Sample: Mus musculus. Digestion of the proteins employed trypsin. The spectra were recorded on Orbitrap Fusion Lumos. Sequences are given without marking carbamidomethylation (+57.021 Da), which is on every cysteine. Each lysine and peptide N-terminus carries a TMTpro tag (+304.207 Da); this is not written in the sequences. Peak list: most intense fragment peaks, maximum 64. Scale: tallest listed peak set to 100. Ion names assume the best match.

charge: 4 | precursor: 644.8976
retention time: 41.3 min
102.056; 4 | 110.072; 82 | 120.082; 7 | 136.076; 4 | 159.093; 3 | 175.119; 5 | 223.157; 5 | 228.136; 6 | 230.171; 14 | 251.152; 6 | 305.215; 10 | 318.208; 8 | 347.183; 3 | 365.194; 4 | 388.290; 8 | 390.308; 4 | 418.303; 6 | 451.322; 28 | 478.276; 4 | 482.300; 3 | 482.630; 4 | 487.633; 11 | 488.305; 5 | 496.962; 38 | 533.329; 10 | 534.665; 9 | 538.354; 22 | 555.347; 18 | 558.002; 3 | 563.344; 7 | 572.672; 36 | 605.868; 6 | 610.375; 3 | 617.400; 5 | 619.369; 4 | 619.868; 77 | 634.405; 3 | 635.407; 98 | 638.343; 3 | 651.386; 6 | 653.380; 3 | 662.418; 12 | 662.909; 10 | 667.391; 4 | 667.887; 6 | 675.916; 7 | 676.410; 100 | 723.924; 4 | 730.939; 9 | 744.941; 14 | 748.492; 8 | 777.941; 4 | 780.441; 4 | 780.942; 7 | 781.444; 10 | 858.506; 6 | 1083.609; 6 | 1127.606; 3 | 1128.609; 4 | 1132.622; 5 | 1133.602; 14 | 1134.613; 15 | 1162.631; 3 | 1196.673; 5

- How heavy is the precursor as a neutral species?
  2575.561 Da; that is (m/z − 1.00728) times 4.

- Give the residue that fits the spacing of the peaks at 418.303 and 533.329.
  Between the peaks lies a gap of 115.026, matching aspartate (D), for which the residue mass is 115.027.

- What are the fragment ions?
  451.322 y1 | 538.354 y2 | 635.407 y3 | 318.208 y3(2+) | 748.492 y4 | 418.303 b1 | 533.329 b2 | 555.347 b5(2+) | 619.868 b6(2+) | 676.410 b7(2+) | 744.941 b8(2+) | 496.962 b8(3+) | 858.506 b10(2+) | 572.672 b10(3+) | 617.400 y3-H2O | 390.308 a1 | 223.157 internal LH-CO | 228.136 internal IN | 251.152 internal LH | 365.194 internal HIN | 478.276 internal LHIN | 102.056 imm. E | 110.072 imm. H | 305.215 cleaved tag

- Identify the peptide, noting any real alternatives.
  LDSGKELHINLIPSK (0.99)

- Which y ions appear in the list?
  y1, y2, y3 and y4.